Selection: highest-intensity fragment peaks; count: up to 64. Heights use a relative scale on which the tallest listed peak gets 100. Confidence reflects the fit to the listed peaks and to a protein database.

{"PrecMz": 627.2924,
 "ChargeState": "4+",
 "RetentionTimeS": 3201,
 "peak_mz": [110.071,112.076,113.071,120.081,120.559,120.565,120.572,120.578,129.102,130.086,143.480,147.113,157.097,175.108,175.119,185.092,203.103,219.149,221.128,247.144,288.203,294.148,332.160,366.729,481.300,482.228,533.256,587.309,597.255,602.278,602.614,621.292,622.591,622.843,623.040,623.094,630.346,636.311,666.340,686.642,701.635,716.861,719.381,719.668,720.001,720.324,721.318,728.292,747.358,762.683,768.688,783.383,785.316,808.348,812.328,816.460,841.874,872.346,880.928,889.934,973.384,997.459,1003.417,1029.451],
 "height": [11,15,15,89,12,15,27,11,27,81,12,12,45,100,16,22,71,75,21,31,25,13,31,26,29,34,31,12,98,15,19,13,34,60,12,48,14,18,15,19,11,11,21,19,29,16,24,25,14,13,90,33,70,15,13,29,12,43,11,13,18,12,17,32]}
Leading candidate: TTFVFLDHLKDTDTSGMDSTM[Oxidation]K (0.99)
PTMs: oxidation on M21; Calculated mass: 2505.1403 Da; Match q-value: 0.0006; Source protein: Chromosome condensation protein dpy-27 (dpy-27, P48996); Observed mass: 2505.140 Da
Marked peaks: 175.108 (a2) | 597.255 (y5) | 768.688 (y20+++) | 120.081 (imm F) | 130.086 (y1-NH3) | 219.149 (int FV-CO) | 203.103 (b2) | 785.316 (y7) | 872.346 (y8) | 482.228 (y4) | 533.256 (y5-CH4SO) | 332.160 (b3-H2O) | 247.144 (int FV) | 720.001 (y19+++ isotope) | 129.102 (y1-H2O) | 728.292 (y6) | 721.318 (y7-CH4SO) | 185.092 (b2-H2O) | 719.668 (y19+++) | 686.642 (y18+++) | 808.348 (y8-CH4SO) | 294.148 (y2) | 889.934 (b16++) | 623.040 (prec-NH3++++) | 841.874 (y15++) | 147.113 (y1) | 110.071 (imm H) | 880.928 (b16-H2O++)

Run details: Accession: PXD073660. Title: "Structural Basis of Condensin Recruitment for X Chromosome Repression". In terms of species, the sample is from Caenorhabditis elegans. Recombinant proteins cross-linked with 0.5 mM BS3, cross-linked bands excised from SDS-PAGE, in-gel trypsin digest; Vanquish Neo with 50 cm µPAC Neo column, 60 min gradient; Orbitrap Ascend DDA, stepped HCD. Enzymatic digestion was performed using trypsin. For these measurements the instrument was Orbitrap Ascend.